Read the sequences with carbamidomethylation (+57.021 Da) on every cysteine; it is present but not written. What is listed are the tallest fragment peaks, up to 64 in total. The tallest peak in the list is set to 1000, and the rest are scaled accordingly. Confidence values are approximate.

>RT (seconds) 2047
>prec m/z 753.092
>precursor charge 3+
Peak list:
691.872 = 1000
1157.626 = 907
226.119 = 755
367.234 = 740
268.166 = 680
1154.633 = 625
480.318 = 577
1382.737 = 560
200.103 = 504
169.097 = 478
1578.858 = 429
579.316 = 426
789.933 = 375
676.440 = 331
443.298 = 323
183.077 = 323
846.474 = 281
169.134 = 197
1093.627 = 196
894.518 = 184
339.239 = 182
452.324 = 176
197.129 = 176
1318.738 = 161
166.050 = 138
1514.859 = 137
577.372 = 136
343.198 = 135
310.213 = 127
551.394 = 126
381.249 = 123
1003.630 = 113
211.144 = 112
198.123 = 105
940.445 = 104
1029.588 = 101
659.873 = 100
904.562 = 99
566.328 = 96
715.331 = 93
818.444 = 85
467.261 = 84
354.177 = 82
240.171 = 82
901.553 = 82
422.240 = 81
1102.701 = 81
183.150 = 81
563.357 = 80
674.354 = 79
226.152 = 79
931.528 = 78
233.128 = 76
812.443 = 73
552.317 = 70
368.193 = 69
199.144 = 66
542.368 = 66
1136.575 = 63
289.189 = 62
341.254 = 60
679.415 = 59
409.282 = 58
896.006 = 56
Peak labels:
- 443.298: y4
- 542.368: y5 +V
- 818.444: y7 +M(+15.99)E
- 931.528: y8 +I
- 1157.626: y10 +PE
- 579.316: y10++
- 1382.737: y12 +PQ
- 691.872: y12++
- 1578.858: y14 +PV
- 789.933: y14++
- 846.474: y15++ +L
- 896.006: y16++ +V
- 1029.588: y19++ +PAV
- 1093.627: y20++ +Q
- 200.103: b2 +AQ
- 368.193: b4 +PA
- 467.261: b5 +V
- 566.328: b6 +V
- 679.415: b7 +L
- 1318.738: y12-CH4SO
- 659.873: y12-CH4SO++
- 1514.859: y14-CH4SO
- 183.077: b2-NH3
- 169.097: int(PA)
- 169.134: int(PV-CO)
- 183.150: int(LP-CO)
- 197.129: int(PV)
- 198.123: int(QP-CO)
- 199.144: int(VV)
- 211.144: int(LP)
- 226.119: int(QP)
- 268.166: int(PAV)
- 310.213: int(VLP)
- 367.234: int(PAVV)
- 409.282: int(VVLP)
- 422.240: int(PVPQ)
- 480.318: int(PAVVL)
- 577.372: int(PAVVLP)
- 715.331: int(PEIM(+15.99)EV)
Suggested sequence: AQPAVVLPVPQPEIM(+15.99)EVPKAK (firm, 99%)
PTMs: oxidation on M15 | Molecular formula: C103H173N25O29S | Share of listed intensity explained: 77% | Protein's organism: Homo sapiens | Observed mass: 2256.254 Da

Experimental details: The sample was obtained from Homo sapiens. The sample: material: breast milk. Fragmentation type: HCD.